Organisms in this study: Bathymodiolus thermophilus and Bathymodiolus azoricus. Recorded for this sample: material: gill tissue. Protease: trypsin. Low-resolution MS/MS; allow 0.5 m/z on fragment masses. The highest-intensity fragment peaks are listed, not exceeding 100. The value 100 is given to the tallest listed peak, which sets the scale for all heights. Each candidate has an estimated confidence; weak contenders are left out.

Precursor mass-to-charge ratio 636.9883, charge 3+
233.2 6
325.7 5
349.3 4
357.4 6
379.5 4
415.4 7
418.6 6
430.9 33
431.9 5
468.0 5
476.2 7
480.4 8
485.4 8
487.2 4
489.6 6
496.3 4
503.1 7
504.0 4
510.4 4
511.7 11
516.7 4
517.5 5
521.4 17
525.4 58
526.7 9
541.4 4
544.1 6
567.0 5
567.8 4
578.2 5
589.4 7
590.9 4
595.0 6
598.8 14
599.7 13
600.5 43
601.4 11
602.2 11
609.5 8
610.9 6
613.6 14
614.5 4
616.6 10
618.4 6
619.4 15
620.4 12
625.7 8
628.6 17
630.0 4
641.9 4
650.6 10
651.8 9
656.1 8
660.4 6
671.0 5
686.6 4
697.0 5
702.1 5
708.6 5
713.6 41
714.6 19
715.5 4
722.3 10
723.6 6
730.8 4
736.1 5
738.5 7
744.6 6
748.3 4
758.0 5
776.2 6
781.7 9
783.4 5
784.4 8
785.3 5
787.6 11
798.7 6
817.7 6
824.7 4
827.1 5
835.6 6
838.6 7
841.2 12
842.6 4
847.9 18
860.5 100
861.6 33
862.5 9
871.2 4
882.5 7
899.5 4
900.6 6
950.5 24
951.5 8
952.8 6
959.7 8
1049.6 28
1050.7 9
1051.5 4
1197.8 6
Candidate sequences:
* TNYAAEWNVFIDPVAAK 0.99
Elemental formula: C89H129N21O26
Calculated monoisotopic mass: 1907.9418 Da
Precursor mass error: +0.7 ppm
Peak annotations: 860.5: y8, 525.4: b9^2, 600.5: y6, 713.6: y7, 430.9: y8^2, 861.6: y8 isotope, 1049.6: b9, 950.5: b8, 714.6: y7 isotope, 847.9: y15^2, 521.4: b5, 598.8: b10^2, 601.4: y6 isotope, 650.6: b6, 1050.7: b9 isotope, 480.4: y9^2, 485.4: y5, 951.5: b8 isotope, 959.7: y9